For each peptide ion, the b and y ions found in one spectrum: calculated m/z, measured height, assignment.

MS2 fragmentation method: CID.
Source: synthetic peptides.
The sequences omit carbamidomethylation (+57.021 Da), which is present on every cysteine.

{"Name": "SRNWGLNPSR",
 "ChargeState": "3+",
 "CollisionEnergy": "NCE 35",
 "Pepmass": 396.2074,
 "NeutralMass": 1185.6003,
 "mz": [175.12, 180.11, 237.13, 244.14, 262.15, 272.63, 293.67, 301.15, 322.18, 357.69, 358.18, 359.20, 414.71, 415.22, 463.24, 472.24, 473.25, 506.75, 544.26, 550.29, 586.33, 601.28, 643.35, 714.37, 828.41, 829.43],
 "ab": [7, 18, 26, 5, 6, 7, 12, 14, 25, 77, 77, 100, 61, 61, 5, 12, 75, 7, 16, 9, 14, 13, 11, 20, 6, 1],
 "assignment": ["y1", "y3++", "y4++", "b2", "y2", "b4++", "y5++", "b5++", "y6++", "b6++", "b3", "y3", "b7++", "y7++", "b8++", "y8++", "y4", "b9++", "b4", "y9++", "y5", "b5", "y6", "b6", "b7", "y7"]}

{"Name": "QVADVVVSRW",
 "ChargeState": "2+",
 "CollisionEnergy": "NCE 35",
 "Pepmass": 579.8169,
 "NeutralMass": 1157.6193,
 "mz": [205.10, 228.13, 299.17, 323.69, 361.20, 414.20, 430.73, 448.23, 466.25, 477.77, 513.27, 547.30, 612.34, 646.37, 711.40, 745.44, 798.44, 860.46, 931.50, 954.54, 1030.57],
 "ab": [31, 9, 4, 1, 21, 8, 2, 73, 7, 100, 26, 96, 13, 90, 18, 21, 4, 15, 42, 59, 1],
 "assignment": ["y1", "b2", "b3", "y5++", "y2", "b4", "y7++", "y3", "y8++", "b9++", "b5", "y4", "b6", "y5", "b7", "y6", "b8", "y7", "y8", "b9", "y9"]}

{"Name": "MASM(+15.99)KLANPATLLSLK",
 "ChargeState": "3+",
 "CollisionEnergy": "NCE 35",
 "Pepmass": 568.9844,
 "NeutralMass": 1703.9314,
 "mz": [174.12, 203.08, 260.20, 283.13, 290.12, 347.23, 373.24, 375.19, 421.77, 432.21, 437.15, 460.31, 478.79, 480.74, 514.31, 516.25, 565.25, 573.40, 623.32, 634.90, 674.44, 678.33, 679.86, 708.42, 723.38, 745.48, 749.37, 751.93, 787.45, 842.53, 863.41, 956.58, 960.46, 1027.61, 1031.50, 1132.55, 1140.70, 1268.79],
 "ab": [1, 11, 8, 1, 2, 7, 6, 5, 100, 17, 7, 14, 22, 15, 2, 30, 1, 10, 8, 10, 69, 5, 4, 10, 3, 13, 16, 100, 75, 56, 28, 6, 1, 1, 3, 1, 1, 1],
 "assignment": ["y3++", "b2", "y2", "b5++", "b3", "y3", "y7++", "b7++", "y8++", "b8++", "b4", "y4", "y9++", "b9++", "y10++", "b10++", "b5", "y5", "b12++", "y12++", "y6", "b6", "b13++", "y13++", "b14++", "y7", "b7", "y14++", "y15++", "y8", "b8", "y9", "b9", "y10", "b10", "b11", "y11", "y12"]}

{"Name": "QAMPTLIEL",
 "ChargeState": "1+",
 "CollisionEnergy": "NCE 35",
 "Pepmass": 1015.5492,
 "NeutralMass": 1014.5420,
 "mz": [331.14, 374.23, 428.20, 487.31, 529.24, 588.36, 642.33, 685.41, 755.41, 816.45, 884.45, 887.49],
 "ab": [1, 1, 1, 2, 4, 1, 26, 100, 71, 29, 47, 1],
 "assignment": ["b3", "y3", "b4", "y4", "b5", "y5", "b6", "y6", "b7", "y7", "b8", "y8"]}

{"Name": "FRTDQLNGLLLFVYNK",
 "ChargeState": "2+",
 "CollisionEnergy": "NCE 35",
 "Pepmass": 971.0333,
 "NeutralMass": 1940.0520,
 "mz": [304.18, 405.22, 424.22, 466.73, 505.31, 520.25, 523.27, 523.29, 579.82, 636.36, 647.38, 648.31, 670.36, 709.89, 711.41, 759.43, 761.39, 768.92, 783.44, 819.45, 840.96, 875.44, 896.52, 897.50, 897.98, 932.46, 1009.61, 1045.54, 1066.63, 1158.63, 1180.67, 1271.71, 1293.76, 1418.78, 1421.82, 1517.85, 1536.84, 1637.89, 1680.91, 1793.99, 1794.95],
 "ab": [3, 1, 26, 1, 1, 36, 23, 23, 5, 9, 1, 9, 34, 5, 3, 8, 11, 2, 22, 2, 6, 18, 24, 11, 11, 11, 4, 33, 12, 49, 11, 90, 7, 63, 31, 100, 1, 6, 41, 1, 13],
 "assignment": ["b2", "b3", "y3", "b8++", "y8++", "b4", "b9++", "y4", "b10++", "b11++", "y11++", "b5", "y5", "b12++", "y12++", "b13++", "b6", "y13++", "y6", "y14++", "b14++", "b7", "y7", "y15++", "b15++", "b8", "y8", "b9", "y9", "b10", "y10", "b11", "y11", "b12", "y12", "b13", "y13", "y14", "b14", "y15", "b15"]}

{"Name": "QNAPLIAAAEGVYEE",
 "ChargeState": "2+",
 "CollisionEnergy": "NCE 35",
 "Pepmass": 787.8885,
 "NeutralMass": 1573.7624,
 "mz": [243.11, 277.10, 314.15, 411.20, 440.17, 524.28, 539.23, 596.26, 637.37, 708.40, 725.30, 779.44, 796.34, 850.48, 867.37, 938.41, 979.52, 1036.54, 1051.49, 1135.61, 1261.63, 1298.67, 1332.67, 1427.72],
 "ab": [4, 12, 2, 3, 43, 13, 8, 25, 44, 64, 51, 86, 16, 33, 71, 84, 42, 5, 25, 100, 13, 47, 2, 5],
 "assignment": ["b2", "y2", "b3", "b4", "y3", "b5", "y4", "y5", "b6", "b7", "y6", "b8", "y7", "b9", "y8", "y9", "b10", "b11", "y10", "b12", "y12", "b13", "y13", "b14"]}

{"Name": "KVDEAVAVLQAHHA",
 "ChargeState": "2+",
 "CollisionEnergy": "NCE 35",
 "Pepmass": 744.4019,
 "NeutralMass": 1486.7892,
 "mz": [227.11, 228.17, 343.20, 357.20, 364.17, 388.21, 435.21, 463.27, 472.24, 473.27, 508.79, 527.30, 543.28, 562.82, 563.27, 573.31, 630.82, 631.35, 642.35, 676.35, 680.35, 699.88, 713.38, 775.42, 812.45, 846.46, 925.54, 945.53, 1016.56, 1053.59, 1124.63, 1145.61, 1260.63, 1261.69, 1359.70],
 "ab": [6, 1, 6, 3, 3, 3, 5, 2, 6, 6, 11, 9, 13, 2, 9, 3, 9, 18, 39, 51, 97, 100, 24, 25, 38, 43, 20, 25, 34, 12, 8, 11, 13, 29, 11],
 "assignment": ["y2", "b2", "b3", "b7++", "y3", "y7++", "y4", "b9++", "b4", "y9++", "y10++", "b10++", "b5", "b11++", "y5", "y11++", "y12++", "b12++", "b6", "y6", "y13++", "b13++", "b7", "y7", "b8", "y8", "b9", "y9", "y10", "b10", "b11", "y11", "y12", "b12", "y13"]}

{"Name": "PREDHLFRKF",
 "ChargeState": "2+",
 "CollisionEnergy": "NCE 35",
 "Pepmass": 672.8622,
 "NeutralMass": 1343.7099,
 "mz": [254.16, 294.18, 318.15, 374.69, 383.20, 424.25, 448.22, 450.28, 481.76, 498.23, 526.28, 546.29, 590.32, 597.35, 624.34, 635.29, 710.43, 748.37, 847.49, 895.44, 962.52, 1051.54, 1091.56],
 "ab": [4, 1, 1, 1, 4, 1, 1, 1, 1, 74, 17, 1, 100, 2, 5, 3, 2, 2, 75, 3, 4, 1, 4],
 "assignment": ["b2", "y2", "b5++", "b6++", "b3", "y6++", "b7++", "y3", "y7++", "b4", "b8++", "y8++", "b9++", "y4", "y9++", "b5", "y5", "b6", "y6", "b7", "y7", "b8", "y8"]}

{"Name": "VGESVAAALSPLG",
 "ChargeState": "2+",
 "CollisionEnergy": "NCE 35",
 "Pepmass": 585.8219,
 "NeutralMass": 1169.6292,
 "mz": [189.12, 286.14, 286.18, 373.17, 373.21, 472.24, 486.29, 543.28, 557.33, 614.31, 628.37, 685.35, 699.40, 798.44, 798.47, 885.47, 885.50, 982.52, 1014.55, 1071.57, 1095.60],
 "ab": [2, 16, 16, 79, 79, 7, 18, 5, 61, 43, 4, 18, 7, 100, 100, 14, 14, 2, 1, 1, 1],
 "assignment": ["y2", "b3", "y3", "b4", "y4", "b5", "y5", "b6", "y6", "b7", "y7", "b8", "y8", "b9", "y9", "b10", "y10", "b11", "y11", "y12", "b12"]}

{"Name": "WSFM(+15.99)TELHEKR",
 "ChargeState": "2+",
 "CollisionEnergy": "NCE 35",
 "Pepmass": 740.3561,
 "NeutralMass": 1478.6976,
 "mz": [274.12, 303.21, 341.70, 406.22, 421.19, 432.26, 456.75, 530.27, 568.22, 569.32, 589.25, 603.80, 647.32, 653.30, 669.27, 682.40, 798.31, 811.44, 911.40, 912.49, 1048.46, 1059.53, 1177.50, 1206.59, 1293.63, 1305.59],
 "ab": [5, 55, 2, 1, 6, 28, 7, 17, 18, 73, 5, 100, 55, 10, 12, 65, 6, 35, 5, 55, 22, 22, 42, 12, 4, 32],
 "assignment": ["b2", "y2", "y5++", "y6++", "b3", "y3", "y7++", "y8++", "b4", "y4", "b9++", "y9++", "y10++", "b10++", "b5", "y5", "b6", "y6", "b7", "y7", "b8", "y8", "b9", "y9", "y10", "b10"]}

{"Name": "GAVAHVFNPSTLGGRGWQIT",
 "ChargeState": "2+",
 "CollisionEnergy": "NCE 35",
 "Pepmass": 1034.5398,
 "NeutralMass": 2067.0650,
 "mz": [299.17, 361.21, 436.23, 535.30, 541.27, 547.29, 588.31, 604.31, 626.33, 682.37, 732.89, 760.41, 761.40, 767.39, 796.41, 816.93, 817.43, 854.44, 874.45, 885.46, 893.46, 918.47, 920.98, 970.51, 980.49, 987.54, 1006.03, 1081.54, 1088.58, 1175.62, 1194.63, 1251.65, 1272.67, 1308.67, 1386.71, 1464.77, 1521.79, 1533.78, 1632.85, 1707.87, 1769.91, 1840.95],
 "ab": [1, 1, 20, 41, 1, 1, 1, 1, 1, 18, 3, 4, 2, 2, 45, 2, 8, 14, 32, 33, 3, 62, 19, 12, 9, 11, 6, 3, 9, 6, 17, 4, 100, 2, 43, 4, 2, 67, 25, 4, 4, 1],
 "assignment": ["b4", "y3", "b5", "b6", "b11++", "y4", "y11++", "y5", "b13++", "b7", "b15++", "y6", "b16++", "y14++", "b8", "y15++", "y7", "b17++", "y8", "y16++", "b9", "b18++", "y17++", "y18++", "b10", "y9", "y19++", "b11", "y10", "y11", "b12", "b13", "y12", "b14", "y13", "b15", "b16", "y14", "y15", "b17", "y16", "y17"]}

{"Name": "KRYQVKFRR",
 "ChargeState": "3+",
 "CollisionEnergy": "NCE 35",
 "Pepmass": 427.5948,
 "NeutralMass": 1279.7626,
 "mz": [166.11, 175.12, 239.65, 285.20, 288.67, 303.70, 331.22, 338.20, 402.25, 417.26, 448.27, 475.78, 478.29, 498.79, 553.83, 576.33, 576.84, 606.38, 675.39, 705.45, 803.49, 996.57],
 "ab": [2, 39, 1, 7, 6, 12, 10, 12, 62, 56, 8, 10, 25, 51, 100, 18, 10, 7, 19, 1, 2, 1],
 "assignment": ["y2++", "y1", "y3++", "b2", "b4++", "y4++", "y2", "b5++", "b6++", "y6++", "b3", "b7++", "y3", "y7++", "b8++", "b4", "y8++", "y4", "b5", "y5", "b6", "y7"]}

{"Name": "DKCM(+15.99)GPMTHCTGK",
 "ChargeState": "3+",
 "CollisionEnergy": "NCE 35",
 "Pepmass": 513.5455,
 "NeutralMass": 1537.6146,
 "mz": [147.11, 153.09, 204.13, 233.11, 244.13, 276.10, 301.64, 305.18, 352.16, 353.14, 404.16, 417.68, 418.66, 465.21, 466.21, 469.18, 494.72, 537.71, 551.20, 568.24, 602.27, 608.22, 648.25, 668.25, 696.76, 703.32, 705.27, 834.36, 836.31, 931.41, 937.36, 988.43, 1074.42],
 "ab": [1, 1, 1, 1, 1, 1, 1, 1, 2, 1, 1, 1, 1, 3, 2, 3, 100, 1, 1, 2, 3, 1, 13, 1, 2, 2, 2, 1, 1, 1, 1, 1, 1],
 "assignment": ["y1", "y3++", "y2", "y4++", "b2", "b4++", "y5++", "y3", "y6++", "b6++", "b3", "y7++", "b7++", "y4", "y8++", "b8++", "y9++", "b9++", "b4", "y10++", "y5", "b5", "y11++", "b11++", "b12++", "y6", "b6", "y7", "b7", "y8", "b8", "y9", "b9"]}